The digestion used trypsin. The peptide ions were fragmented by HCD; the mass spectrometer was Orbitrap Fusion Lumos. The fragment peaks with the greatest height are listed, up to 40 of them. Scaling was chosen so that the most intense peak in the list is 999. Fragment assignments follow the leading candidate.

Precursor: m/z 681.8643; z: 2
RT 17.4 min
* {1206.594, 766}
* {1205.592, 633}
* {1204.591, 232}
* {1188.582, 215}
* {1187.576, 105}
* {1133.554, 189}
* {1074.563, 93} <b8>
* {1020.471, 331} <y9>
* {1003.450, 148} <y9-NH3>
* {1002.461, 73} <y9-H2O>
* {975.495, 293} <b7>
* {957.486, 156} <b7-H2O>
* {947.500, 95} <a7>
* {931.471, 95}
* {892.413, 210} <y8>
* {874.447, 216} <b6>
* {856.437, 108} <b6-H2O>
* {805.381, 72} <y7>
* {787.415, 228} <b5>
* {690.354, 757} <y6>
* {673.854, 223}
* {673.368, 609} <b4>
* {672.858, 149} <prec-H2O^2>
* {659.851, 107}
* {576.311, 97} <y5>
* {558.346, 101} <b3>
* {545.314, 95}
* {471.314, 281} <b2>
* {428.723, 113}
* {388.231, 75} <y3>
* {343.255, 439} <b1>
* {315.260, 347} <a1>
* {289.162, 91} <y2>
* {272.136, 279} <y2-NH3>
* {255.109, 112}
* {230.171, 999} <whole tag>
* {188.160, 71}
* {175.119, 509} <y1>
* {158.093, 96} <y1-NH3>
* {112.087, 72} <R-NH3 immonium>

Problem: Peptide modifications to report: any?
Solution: Yes. Modification list: a TMT 6/10/11-plex tag on the N-terminus.

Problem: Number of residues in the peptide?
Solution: Residue count: 10.

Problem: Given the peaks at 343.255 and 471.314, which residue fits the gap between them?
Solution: Between the peaks lies a gap of 128.059, matching glutamine (Q), for which the residue mass is 128.059.

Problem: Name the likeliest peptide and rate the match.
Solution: [TMT6plex]-LQSDNSTVNR
Assignment confidence: 0.99